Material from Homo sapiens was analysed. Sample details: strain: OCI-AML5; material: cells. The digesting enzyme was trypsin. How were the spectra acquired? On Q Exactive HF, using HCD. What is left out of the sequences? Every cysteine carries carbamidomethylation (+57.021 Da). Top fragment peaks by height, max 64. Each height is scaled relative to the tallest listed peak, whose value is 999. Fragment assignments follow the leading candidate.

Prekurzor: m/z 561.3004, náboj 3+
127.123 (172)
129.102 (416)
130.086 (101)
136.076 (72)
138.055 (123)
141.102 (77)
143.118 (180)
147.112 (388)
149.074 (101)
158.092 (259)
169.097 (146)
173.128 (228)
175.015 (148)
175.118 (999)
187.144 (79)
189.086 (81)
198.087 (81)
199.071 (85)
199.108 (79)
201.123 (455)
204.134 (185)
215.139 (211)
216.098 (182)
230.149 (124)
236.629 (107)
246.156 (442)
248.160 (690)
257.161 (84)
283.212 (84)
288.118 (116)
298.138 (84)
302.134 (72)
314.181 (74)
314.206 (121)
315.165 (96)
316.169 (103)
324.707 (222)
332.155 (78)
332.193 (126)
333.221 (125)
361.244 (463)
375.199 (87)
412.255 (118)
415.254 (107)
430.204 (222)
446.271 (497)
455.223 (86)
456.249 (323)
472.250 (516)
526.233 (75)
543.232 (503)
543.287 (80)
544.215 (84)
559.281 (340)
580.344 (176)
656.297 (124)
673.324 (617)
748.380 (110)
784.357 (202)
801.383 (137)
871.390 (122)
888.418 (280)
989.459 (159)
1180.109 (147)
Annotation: 175.12 = y1, 673.32 = y6, 472.25 = y4, 246.16 = y2, 559.28 = y5, 888.42 = y8, 158.09 = y1-NH3, 784.36 = y7-NH3, 580.34 = b5, 127.12 = a1, 989.46 = y9, 801.38 = y7, 656.30 = y6-NH3, 871.39 = y8-NH3, 412.26 = b3, 236.63 = y4^2, 375.20 = y3, 455.22 = y4-NH3, 283.21 = b2, 298.14 = internal EPA
Top candidate: (+26.02)-KKEPAITSQNSPEAR (confidence 65%)